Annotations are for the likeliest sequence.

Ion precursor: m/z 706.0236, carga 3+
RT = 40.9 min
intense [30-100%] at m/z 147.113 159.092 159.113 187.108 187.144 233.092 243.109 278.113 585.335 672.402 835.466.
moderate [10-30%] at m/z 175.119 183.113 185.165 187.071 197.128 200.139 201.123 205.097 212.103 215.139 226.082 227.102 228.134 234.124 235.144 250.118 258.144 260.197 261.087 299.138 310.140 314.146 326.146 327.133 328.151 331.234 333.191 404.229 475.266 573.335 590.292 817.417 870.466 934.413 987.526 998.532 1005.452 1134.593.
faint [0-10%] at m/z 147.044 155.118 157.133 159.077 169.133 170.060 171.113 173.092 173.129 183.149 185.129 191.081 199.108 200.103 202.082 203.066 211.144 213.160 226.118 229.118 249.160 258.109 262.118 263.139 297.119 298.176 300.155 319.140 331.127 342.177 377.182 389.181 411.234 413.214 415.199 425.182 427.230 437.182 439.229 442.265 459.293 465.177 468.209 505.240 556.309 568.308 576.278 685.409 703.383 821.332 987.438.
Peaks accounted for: 147.113 y1 +K, 260.197 y2 +I, 331.234 y3 +A, 459.293 y4 +Q, 573.335 y5 +N, 672.402 y6 +V, 835.466 y7 +Y, 998.532 y8 +Y, 556.309 y9^2 +L, 211.144 b2 +LP, 934.413 b9, 1005.452 b10 +A, 442.265 y4-17, 987.438 b10-18, 183.149 a2
Peptide call: LPETYGSADALYYVNQAIK
Probability: 99%
Also possible: none in contention
Elemental formula: C97H146N22O31
Monoisotopic mass: 2115.0524 Da
Mass error: -1.6 ppm
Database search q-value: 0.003
Neutral mass: 2115.049 Da
Residues whose order the peaks leave open: L1-P2, E3-D9

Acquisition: Cleavage enzyme: trypsin. Mass spectrometer: Q Exactive. Fragmentation method: HCD.